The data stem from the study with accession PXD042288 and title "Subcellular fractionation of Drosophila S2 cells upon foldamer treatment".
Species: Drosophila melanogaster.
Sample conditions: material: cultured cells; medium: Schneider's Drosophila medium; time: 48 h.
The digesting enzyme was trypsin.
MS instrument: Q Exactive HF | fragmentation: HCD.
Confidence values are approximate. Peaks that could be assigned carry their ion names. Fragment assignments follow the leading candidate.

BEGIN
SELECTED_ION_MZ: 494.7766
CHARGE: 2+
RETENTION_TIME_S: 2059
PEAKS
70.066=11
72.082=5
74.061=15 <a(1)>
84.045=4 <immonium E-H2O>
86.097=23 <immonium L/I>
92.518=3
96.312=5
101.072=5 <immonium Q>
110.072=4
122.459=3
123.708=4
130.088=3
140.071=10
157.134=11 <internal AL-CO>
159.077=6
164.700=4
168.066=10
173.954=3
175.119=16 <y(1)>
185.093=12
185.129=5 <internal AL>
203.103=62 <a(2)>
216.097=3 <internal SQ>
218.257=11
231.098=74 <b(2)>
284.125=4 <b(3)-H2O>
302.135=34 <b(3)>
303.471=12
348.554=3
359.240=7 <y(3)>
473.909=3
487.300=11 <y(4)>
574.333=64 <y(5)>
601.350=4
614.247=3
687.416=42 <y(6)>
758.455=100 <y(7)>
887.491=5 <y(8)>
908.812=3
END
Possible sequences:
- TEALSQALR (prob. 99%)
PTMs: none; Calculated mass: 987.5349 Da; Error: +3.8 ppm; Intensity explained: 80%; Protein: RuvB-like helicase 2 (rept, Q9V3K3); Residues: 112-120; Taxon: Drosophila melanogaster; Measured neutral mass: 987.539 Da